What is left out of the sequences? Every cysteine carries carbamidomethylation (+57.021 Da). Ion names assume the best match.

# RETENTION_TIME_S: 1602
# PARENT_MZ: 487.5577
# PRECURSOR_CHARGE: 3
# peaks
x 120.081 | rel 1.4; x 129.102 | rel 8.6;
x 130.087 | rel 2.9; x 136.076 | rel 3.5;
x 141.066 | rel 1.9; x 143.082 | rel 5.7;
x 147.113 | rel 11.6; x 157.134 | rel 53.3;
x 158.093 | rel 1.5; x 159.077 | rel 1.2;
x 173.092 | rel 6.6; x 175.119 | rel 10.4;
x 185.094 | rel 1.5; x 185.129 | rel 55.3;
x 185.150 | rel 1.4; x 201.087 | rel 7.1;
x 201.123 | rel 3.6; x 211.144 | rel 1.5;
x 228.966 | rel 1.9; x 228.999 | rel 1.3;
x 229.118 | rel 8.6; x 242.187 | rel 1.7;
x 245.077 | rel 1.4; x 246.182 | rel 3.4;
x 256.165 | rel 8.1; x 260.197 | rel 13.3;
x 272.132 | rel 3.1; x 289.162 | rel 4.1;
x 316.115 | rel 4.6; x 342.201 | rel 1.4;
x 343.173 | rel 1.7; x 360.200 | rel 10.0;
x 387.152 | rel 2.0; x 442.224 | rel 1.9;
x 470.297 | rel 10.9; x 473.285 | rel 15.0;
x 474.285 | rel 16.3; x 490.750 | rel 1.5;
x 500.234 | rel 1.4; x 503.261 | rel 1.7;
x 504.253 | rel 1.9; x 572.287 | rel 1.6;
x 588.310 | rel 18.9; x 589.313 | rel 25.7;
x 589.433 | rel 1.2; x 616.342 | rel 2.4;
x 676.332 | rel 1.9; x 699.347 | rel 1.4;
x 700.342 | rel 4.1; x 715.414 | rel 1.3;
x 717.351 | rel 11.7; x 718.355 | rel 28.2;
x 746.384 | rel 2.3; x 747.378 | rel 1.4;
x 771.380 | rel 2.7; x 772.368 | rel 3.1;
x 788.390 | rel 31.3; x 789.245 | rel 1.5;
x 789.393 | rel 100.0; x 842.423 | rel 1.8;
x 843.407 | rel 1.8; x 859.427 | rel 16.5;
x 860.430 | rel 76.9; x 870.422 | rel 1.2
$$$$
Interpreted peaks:
* 175.12 = y1 +R
* 360.20 = y3 +GQ
* 504.25 = y5 +SG
* 746.38 = y7 +EL
* 442.22 = y8++ +H
* 490.75 = y9++ +P
* 158.09 = y1-NH3
* 343.17 = y3-NH3
* 159.08 = a2
* 120.08 = imm(F)
Leading candidate: ADM(ox)FPHELSGGQR
Chance of being right: 90%
Other candidates: n/a
Mods: oxidation on M3; Elemental formula: C61H93N19O21S; Error: -0.1 ppm; Explained intensity: 5%; Backbone bonds with an ion: 6 of 12; Measured neutral mass: 1459.651 Da; Residues the ladder does not order: A1-F4, E7-L8, S9-G10, G11-Q12

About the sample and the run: Recorded for this sample: organism: Metallosphaera javensis and Candidatus Micrarchaeota ARM-1; material: whole cells; treatment: co-culture with symbiont ARM-1. Proteins were cut into peptides with trypsin. The measurements used Orbitrap Exploris 480 as the mass spectrometer and HCD for fragmentation.